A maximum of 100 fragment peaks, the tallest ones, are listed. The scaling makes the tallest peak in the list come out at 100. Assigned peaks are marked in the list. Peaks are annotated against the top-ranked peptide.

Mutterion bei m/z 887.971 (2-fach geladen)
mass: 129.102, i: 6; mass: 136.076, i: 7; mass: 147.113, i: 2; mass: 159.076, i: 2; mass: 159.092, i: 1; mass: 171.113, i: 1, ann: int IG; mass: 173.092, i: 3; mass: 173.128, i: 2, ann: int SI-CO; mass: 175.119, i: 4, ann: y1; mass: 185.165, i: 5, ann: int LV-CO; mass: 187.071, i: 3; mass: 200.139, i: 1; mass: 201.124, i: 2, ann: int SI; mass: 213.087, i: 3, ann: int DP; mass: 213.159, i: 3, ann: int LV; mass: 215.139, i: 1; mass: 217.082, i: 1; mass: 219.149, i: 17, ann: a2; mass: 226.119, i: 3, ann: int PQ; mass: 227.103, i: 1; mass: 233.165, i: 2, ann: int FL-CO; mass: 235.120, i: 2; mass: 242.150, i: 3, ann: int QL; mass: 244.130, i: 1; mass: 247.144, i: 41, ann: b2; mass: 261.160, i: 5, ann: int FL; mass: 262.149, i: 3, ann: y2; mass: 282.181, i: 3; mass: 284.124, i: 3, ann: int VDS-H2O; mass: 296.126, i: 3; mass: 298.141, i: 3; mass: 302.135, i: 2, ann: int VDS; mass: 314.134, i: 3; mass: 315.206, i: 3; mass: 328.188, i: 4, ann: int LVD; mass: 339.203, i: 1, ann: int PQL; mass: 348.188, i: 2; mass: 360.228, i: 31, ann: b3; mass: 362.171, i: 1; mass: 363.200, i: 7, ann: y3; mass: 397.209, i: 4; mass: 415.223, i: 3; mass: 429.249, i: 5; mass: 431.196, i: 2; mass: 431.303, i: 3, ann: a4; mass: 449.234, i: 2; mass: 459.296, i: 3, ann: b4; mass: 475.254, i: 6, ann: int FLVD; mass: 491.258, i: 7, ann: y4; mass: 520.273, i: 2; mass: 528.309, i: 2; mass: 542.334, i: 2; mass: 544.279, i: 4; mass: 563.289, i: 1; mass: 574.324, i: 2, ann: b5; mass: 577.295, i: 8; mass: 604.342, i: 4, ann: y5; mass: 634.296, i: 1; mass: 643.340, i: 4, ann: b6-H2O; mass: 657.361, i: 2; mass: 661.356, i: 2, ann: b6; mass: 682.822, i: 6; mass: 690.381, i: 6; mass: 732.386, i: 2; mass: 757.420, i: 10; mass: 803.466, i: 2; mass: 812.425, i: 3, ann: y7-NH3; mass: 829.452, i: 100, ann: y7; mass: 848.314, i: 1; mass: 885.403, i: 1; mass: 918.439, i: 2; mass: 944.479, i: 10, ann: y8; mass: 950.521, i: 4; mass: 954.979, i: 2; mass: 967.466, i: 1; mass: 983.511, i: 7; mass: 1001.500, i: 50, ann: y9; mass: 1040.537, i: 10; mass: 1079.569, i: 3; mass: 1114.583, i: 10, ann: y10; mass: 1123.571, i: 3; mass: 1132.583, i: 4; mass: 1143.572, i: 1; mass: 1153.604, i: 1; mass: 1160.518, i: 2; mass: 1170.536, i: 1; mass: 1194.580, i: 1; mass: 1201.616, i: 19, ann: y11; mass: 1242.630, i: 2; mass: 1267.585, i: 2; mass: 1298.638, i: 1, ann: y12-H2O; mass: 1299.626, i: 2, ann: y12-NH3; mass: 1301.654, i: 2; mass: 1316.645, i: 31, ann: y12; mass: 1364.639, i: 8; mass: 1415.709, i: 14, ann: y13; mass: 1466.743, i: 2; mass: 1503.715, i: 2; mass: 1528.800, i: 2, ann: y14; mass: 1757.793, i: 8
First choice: VFLVDSIGDPQLQTSR (99%)
Modifications: none
Chemical formula: C78H127N21O26
Calculated monoisotopic mass: 1773.9261 Da
Intensity explained: 70%
Cleavages seen: 13 of 15
Observed mass: 1773.927 Da
Order taken from the database: V1-F2, P10-Q11

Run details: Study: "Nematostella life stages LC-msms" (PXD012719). The material is from Nematostella vectensis. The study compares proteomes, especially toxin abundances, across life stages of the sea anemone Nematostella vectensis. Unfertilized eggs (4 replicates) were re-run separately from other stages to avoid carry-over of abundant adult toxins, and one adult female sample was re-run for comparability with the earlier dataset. Digestion protease: trypsin. MS/MS acquired on Q Exactive. These are deconvoluted peaks, so an ion of higher charge, the precursor included, can appear at its 1+ m/z.